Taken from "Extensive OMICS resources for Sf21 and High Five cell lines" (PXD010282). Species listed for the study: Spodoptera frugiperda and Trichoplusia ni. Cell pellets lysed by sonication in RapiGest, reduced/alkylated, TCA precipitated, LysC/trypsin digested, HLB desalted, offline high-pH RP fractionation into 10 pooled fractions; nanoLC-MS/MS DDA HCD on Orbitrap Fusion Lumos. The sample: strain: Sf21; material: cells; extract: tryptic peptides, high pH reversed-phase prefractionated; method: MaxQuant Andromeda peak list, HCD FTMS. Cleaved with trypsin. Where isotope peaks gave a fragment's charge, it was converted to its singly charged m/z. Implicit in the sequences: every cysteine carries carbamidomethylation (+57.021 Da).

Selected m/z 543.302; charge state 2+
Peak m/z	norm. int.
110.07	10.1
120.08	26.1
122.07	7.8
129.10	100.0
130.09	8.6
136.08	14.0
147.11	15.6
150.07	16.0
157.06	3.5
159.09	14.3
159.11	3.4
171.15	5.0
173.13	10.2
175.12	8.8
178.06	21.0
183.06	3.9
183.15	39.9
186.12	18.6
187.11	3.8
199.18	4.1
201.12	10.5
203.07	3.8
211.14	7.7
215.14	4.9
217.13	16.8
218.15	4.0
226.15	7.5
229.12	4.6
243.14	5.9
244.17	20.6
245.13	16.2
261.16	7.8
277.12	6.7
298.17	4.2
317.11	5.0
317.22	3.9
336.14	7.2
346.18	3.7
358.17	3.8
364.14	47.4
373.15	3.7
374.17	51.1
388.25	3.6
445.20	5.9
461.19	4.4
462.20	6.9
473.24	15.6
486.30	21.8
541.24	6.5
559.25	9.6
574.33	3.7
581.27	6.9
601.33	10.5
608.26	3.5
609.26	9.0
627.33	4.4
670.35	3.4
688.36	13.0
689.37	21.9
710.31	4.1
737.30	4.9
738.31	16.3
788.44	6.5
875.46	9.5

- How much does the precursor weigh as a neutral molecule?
  1084.589 Da. Working: subtract the proton mass 1.00728 from the m/z, then multiply by 2.

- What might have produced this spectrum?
  PISVDWAVAK (confidence 0.99)

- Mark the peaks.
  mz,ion
129.10,y1-H2O
183.15,a2
689.37,y6
147.11,y1
159.09,imm. W
201.12,y2-NH3
875.46,y8
130.09,y1-NH3
211.14,b2
788.44,y7
298.17,b3
218.15,y2
317.22,y3
574.33,y5
388.25,y4

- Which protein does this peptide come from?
  RNA-binding protein 28 isoform X1 (LOC118271412, A0A9R0DQS5, Spodoptera frugiperda), residues 223 to 232 (other genes whose proteins hold it: 2).

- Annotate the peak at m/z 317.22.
  The identity of the m/z 317.22 peak is y3: the last 3 residues (VAK), charge 1+.

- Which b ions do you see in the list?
  b2 and b3.

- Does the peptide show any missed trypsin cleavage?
  No.